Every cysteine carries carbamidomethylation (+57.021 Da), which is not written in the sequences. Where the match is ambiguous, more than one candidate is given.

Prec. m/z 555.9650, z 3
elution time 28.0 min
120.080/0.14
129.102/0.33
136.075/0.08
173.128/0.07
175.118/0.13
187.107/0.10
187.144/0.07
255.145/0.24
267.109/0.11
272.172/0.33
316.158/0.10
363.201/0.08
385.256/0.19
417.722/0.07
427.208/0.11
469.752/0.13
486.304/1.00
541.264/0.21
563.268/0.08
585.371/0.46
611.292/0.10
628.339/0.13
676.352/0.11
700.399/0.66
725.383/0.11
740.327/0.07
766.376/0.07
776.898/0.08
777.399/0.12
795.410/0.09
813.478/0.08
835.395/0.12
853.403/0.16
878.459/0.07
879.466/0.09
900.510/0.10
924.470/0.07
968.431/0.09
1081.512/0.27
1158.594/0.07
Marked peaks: 175.12 y1 +R; 272.17 y2 +P; 385.26 y3 +I; 486.30 y4 +T; 585.37 y5 +V; 700.40 y6 +D; 813.48 y7 +L; 900.51 y8 +S; 1158.59 y10 +EE; 776.90 y13²⁺ +KEH; 766.38 b6; 853.40 b7 +S; 427.21 b7²⁺; 1081.51 b9 +LD; 541.26 b9²⁺; 255.15 y2-NH3; 835.40 b7-H2O; 267.11 internal EH; 777.40 y13²⁺ M+1
Peptide call: IKEHEESLDVTIPR
Match probability: 99%
Next best: nothing close
Modifications: none
Elemental formula: C72H120N20O25
Monoisotopic mass: 1664.8733 Da
Error: -0.1 ppm
Cleavages seen: 10 of 13
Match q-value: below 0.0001
Observed mass: 1664.873 Da
Stretches of unproven order: K2-H4

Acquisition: Derived from Mus musculus. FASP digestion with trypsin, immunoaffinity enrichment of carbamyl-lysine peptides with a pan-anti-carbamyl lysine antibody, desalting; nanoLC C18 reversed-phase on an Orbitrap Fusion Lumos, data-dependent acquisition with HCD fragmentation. Sample details: material: liver; extract: carbamyl-lysine peptide immunoenrichment. Cleaved with trypsin. Instrument: Orbitrap Fusion Lumos (fragmentation by HCD).